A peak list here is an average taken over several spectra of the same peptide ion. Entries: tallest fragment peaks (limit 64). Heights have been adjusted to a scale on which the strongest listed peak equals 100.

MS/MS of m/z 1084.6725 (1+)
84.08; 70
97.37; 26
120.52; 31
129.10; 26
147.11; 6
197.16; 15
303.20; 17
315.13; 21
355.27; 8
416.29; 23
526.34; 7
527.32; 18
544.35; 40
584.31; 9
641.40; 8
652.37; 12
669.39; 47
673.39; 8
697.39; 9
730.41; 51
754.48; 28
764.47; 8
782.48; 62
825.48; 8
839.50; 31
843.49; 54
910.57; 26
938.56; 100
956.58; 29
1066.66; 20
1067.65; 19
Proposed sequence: KIIGEQLGVK (prob. 0.99)
PTMs: none
Formula: C49H89N13O14
Share of listed intensity explained: 88%
Source protein: Acyl carrier protein (acpP, P0A6A8)
Position in protein: 10-19
Taxon: Escherichia coli
Order not shown by the fragments: none
Fragment assignments: 938.56 (b9), 84.08 (imm K-NH3), 782.48 (b7), 843.49 (y8), 730.41 (y7), 669.39 (b6), 544.35 (y5), 839.50 (b8), 956.58 (y9), 754.48 (a7), 129.10 (y1-H2O), 910.57 (a9), 416.29 (y4), 315.13 (GEQ internal), 1066.66 (prec-H2O), 1067.65 (prec-NH3), 527.32 (y5-NH3), 303.20 (y3), 652.37 (b6-NH3), 673.39 (y6), 355.27 (b3), 641.40 (a6), 825.48 (y8-H2O), 764.47 (b7-H2O), 147.11 (y1)

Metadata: Origin (species): Escherichia coli. Fragmentation used: HCD.